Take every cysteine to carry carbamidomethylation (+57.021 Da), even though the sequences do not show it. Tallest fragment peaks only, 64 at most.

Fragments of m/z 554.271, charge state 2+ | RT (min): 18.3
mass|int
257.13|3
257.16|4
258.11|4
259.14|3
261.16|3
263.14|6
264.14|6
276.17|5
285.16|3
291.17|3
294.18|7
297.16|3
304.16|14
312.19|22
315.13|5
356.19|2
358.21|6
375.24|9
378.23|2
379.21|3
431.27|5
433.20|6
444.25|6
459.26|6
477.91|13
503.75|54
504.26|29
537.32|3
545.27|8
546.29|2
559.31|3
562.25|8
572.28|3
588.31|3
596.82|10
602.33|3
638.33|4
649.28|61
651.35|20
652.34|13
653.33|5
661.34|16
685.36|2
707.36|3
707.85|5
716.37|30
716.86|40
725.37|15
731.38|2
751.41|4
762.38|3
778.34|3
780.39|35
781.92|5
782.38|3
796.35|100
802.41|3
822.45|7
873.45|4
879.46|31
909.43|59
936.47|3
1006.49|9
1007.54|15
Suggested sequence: TPLFSEEER
Reliability: 99%
Mods: none
Elemental formula: C48H74N12O18
Explained intensity: 48%
Measured neutral mass: 1106.527 Da
Fragment annotation: internal LF 261.16, b3-18 294.18, y2 304.16, b3 312.19, internal PLF 358.21, a4 431.27, y3 433.20, b4 459.26, y8^2 503.75, precursor-18^2 545.27, b5 546.29, y4 562.25, y5 649.28, y6-18 778.34, y6 796.35, y7 909.43, y8 1006.49

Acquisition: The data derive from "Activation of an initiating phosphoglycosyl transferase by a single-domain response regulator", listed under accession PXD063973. Organism: Myxococcus xanthus DK 1622. Experimental condition: strain: DK1622 background; material: cells. Protease for the digest: trypsin. Acquisition: HCD on Orbitrap Exploris 480.